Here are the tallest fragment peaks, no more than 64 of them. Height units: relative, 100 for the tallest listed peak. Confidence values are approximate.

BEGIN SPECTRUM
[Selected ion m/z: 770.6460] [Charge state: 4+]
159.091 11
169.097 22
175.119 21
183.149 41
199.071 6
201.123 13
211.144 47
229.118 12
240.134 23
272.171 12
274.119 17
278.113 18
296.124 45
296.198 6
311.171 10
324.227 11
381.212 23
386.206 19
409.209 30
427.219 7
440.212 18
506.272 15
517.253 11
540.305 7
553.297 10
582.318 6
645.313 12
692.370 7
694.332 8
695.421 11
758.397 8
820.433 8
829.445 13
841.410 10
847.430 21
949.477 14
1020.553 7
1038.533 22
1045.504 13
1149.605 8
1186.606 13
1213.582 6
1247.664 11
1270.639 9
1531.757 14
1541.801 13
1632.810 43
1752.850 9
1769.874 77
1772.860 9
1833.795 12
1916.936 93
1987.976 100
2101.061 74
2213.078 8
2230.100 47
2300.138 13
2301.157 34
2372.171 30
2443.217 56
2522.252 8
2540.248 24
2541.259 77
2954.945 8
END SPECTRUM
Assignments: y_1 at 175.119, y_13 at 1531.757, y_14 at 1632.810, y_15 at 1769.874, y_16 at 1916.936, y_17 at 1987.976, y_18 at 2101.061, y_19 at 2230.100, y_20 at 2301.157, y_21 at 2372.171, y_21++ at 1186.606, y_22 at 2443.217, y_23 at 2540.248, y_23++ at 1270.639, y_23+++ at 847.430, b_4 at 427.219, b_5 at 540.305, y_15-NH3 at 1752.850, y_19-NH3 at 2213.078, y_23-H2O at 2522.252, b_2-H2O at 199.071, b_3-H2O at 296.124, b_4-H2O at 409.209, internal PA at 169.097, internal PL-CO at 183.149, internal TV at 201.123, internal PL at 211.144, internal PAA at 240.134, internal PAAA at 311.171, internal PLL at 324.227, internal SALN at 386.206, internal PAAAE at 440.212, internal PAAAEL at 553.297
Peptide call: ESPLLPAAAELAFHTVNC(cam)SALNAEELRR, good, 90%
PTMs: carbamidomethylation on C18 | Calculated monoisotopic mass: 3078.5557 Da | Precursor mass error: -0.3 ppm | Intensity explained: 70% | Backbone bonds with an ion: 13 of 27 | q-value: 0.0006

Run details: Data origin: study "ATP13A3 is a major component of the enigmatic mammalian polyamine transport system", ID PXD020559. Material from Cricetulus griseus was analysed. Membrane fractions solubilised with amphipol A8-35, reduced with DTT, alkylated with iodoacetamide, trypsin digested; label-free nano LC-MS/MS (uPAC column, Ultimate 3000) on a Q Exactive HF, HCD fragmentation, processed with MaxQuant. The proteins had been digested by trypsin. These spectra were measured on Q Exactive HF. Multiply charged fragments may be listed at their singly charged m/z, since the data were charge-deconvoluted.